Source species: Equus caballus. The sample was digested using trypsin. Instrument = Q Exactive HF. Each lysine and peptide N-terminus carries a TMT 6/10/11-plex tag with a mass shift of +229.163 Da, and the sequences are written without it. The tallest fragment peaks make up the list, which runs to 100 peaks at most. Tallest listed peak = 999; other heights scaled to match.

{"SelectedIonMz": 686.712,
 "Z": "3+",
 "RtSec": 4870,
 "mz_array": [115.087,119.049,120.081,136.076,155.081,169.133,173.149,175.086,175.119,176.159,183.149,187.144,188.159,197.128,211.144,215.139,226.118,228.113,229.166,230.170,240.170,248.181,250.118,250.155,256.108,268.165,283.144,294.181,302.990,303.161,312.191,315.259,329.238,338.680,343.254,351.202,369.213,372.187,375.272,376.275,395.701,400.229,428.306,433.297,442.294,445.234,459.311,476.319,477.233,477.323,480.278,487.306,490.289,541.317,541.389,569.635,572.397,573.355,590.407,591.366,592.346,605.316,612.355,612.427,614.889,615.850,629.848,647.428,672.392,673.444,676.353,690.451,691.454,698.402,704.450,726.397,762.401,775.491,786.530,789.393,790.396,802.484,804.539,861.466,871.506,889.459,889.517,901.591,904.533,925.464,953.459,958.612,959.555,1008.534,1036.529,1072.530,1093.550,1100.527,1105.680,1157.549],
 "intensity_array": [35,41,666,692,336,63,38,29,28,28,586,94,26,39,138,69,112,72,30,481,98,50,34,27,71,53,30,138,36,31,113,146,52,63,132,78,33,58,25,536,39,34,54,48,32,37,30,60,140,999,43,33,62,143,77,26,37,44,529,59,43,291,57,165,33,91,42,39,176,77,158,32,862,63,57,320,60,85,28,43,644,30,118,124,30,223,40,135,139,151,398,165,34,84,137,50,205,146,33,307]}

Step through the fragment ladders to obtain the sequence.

The neutral mass of the precursor (m/z 686.712, 3+) is 2057.114 Da.

y ions read from the C-terminal end; the starting point is water plus a proton (19.018):
y1 376.275: +357.257 = K(+229.16)
y2 477.323: +101.048 = T
y3 590.407: +113.084 = L/I
y4 691.454: +101.047 = T
y5 804.539: +113.085 = L/I
y6 901.591: +97.052 = P
y7 958.612: +57.021 = G
y8 1105.680: +147.068 = F
From the last y ion to the intact peptide (MH+): 952.44 = a gap, left open

b ions, from the N-terminus, starting at a proton (1.007):
b1 343.254: +342.247 = L/I with the terminal +229.16
b2 490.289: +147.035 = M(+15.99)
b3 605.316: +115.027 = D
b4 676.353: +71.037 = A
b5 790.396: +114.043 = N
b6 953.459: +163.063 = Y
b7 1100.527: +147.068 = F
b8 1157.549: +57.022 = G

Match: IM[Oxidation]DANYFGPITLTK, calculated mass 2057.127 Da. The mass differences alone cannot distinguish L from I.

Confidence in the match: confident, 99%
Peak identities: 120.081 Imm-F, 136.076 Imm-Y, 155.081 GP internal, 183.149 PI-CO internal, 187.144 IT-CO internal, 197.128 IT-H2O internal, 211.144 PI internal, 215.139 IT internal, 230.170 intact tag, 268.165 GPI internal, 294.181 PIT-H2O internal, 312.191 PIT internal, 315.259 a1, 343.254 b1, 369.213 GPIT internal, 376.275 y1, 442.294 y6-H2O++, 459.311 y2-H2O, 477.323 y2, 490.289 b2, 541.317 b3-CH4SO, 572.397 y3-H2O, 590.407 y3, 605.316 b3, 612.355 b4-CH4SO, 673.444 y4-H2O, 676.353 b4, 691.454 y4, 726.397 b5-CH4SO, 762.401 a5, 786.530 y5-H2O, 790.396 b5, 804.539 y5, 889.459 b6-CH4SO, 901.591 y6, 925.464 a6, 953.459 b6, 958.612 y7, 1036.529 b7-CH4SO, 1072.530 a7, 1093.550 b8-CH4SO, 1100.527 b7, 1105.680 y8, 1157.549 b8